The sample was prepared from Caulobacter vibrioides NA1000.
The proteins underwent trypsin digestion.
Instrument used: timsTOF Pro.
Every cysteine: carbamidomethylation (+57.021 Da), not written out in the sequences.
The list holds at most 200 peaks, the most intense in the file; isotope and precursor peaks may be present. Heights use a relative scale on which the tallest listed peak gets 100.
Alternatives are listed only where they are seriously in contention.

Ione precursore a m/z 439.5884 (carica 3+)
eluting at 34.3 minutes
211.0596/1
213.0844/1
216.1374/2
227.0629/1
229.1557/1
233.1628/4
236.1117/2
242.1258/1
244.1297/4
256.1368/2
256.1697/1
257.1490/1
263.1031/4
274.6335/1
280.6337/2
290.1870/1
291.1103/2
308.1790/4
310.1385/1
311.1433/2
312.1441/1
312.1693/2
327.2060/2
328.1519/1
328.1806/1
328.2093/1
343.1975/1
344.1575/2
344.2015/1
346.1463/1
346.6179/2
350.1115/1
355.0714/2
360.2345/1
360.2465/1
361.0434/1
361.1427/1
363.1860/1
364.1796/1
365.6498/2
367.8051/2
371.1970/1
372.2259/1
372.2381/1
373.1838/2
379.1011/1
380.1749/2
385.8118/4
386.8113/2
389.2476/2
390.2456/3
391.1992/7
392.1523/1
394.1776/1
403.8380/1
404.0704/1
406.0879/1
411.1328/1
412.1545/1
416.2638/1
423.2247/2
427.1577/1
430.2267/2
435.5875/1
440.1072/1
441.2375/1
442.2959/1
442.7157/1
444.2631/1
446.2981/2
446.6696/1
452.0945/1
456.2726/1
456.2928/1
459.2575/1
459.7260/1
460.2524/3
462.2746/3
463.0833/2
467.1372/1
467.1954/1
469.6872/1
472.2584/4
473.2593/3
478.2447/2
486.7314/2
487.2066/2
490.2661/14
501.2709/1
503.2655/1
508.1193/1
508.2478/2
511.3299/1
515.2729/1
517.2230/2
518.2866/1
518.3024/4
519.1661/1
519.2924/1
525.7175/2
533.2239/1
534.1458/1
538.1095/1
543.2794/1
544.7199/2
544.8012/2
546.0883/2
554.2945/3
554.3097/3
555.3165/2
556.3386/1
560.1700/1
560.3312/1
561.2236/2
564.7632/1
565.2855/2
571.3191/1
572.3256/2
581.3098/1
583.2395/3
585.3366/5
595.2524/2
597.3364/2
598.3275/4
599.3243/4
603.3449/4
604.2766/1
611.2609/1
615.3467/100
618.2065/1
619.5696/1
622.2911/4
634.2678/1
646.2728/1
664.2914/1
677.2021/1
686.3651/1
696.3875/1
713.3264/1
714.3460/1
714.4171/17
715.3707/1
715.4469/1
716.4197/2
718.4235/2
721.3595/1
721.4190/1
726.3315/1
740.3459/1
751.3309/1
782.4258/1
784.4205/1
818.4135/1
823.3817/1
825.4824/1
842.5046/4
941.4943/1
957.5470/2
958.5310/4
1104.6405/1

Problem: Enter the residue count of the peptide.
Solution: The peptide is 11 residues long.

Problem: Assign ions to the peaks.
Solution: 389.2476 is y3 | 518.3024 is y4 | 615.3467 is y5 | 308.1790 is y5^2 | 714.4171 is y6 | 842.5046 is y7 | 957.5470 is y8 | 360.2345 is b3 | 603.3449 is b5 | 372.2259 is y3-17 | 501.2709 is y4-17 | 597.3364 is y5-18 | 598.3275 is y5-17 | 825.4824 is y7-17 | 585.3366 is b5-18 | 343.1975 is b6-17^2 | 216.1374 is int. DK-28 | 244.1297 is int. DK | 263.1031 is int. FD | 310.1385 is int. PET-18 | 328.1519 is int. PET | 391.1992 is int. FDK | 441.2375 is int. PETL | 490.2661 is int. FDKV

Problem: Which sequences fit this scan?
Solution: VIFDKVPETLR
How sure: 99%